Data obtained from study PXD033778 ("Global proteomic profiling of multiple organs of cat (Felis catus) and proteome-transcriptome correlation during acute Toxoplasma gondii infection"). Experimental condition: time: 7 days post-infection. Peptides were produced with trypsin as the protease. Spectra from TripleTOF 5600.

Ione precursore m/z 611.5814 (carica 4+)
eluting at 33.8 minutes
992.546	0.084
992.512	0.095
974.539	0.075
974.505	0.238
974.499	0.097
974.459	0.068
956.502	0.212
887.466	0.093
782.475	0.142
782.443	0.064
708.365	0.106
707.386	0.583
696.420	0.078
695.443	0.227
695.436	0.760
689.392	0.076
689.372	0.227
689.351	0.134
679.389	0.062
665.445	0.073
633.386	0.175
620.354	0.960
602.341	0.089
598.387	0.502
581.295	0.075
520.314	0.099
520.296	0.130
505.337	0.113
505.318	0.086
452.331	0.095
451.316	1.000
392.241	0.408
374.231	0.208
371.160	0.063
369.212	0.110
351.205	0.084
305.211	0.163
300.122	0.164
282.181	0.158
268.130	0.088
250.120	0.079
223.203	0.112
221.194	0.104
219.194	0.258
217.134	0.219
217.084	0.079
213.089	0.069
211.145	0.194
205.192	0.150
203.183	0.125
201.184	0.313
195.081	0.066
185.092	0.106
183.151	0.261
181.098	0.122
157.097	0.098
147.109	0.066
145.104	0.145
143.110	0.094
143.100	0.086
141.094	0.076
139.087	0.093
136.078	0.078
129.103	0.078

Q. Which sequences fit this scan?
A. (+304.21)-SLDSPTSPLASETASPFK(+304.21) (0.99)

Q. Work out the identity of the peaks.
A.
| m/z | ion |
|---|---|
| 157.097 | internal SP-CO |
| 185.092 | internal SP |
| 211.145 | internal PL |
| 282.181 | internal PLA |
| 305.211 | tag ion |
| 369.212 | internal SPLA |
| 392.241 | b1 |
| 451.316 | y1 |
| 505.337 | b2 |
| 598.387 | y2 |
| 602.341 | b3-H2O |
| 620.354 | b3 |
| 679.389 | a4 |
| 689.372 | b4-H2O |
| 695.436 | y3 |
| 707.386 | b4 |
| 782.475 | y4 |
| 887.466 | b6-H2O |
| 974.505 | b7-H2O |
| 992.512 | b7 |

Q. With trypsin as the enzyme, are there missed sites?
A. Missed cleavages: none.

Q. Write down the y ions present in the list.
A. y1, y2, y3 and y4.

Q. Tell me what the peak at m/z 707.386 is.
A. Peak m/z 707.386 -> b4: the first 4 residues (SLDS), charge 1+.

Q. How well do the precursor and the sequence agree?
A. By calculation the m/z is 611.5849, which means an error of -5.7 ppm.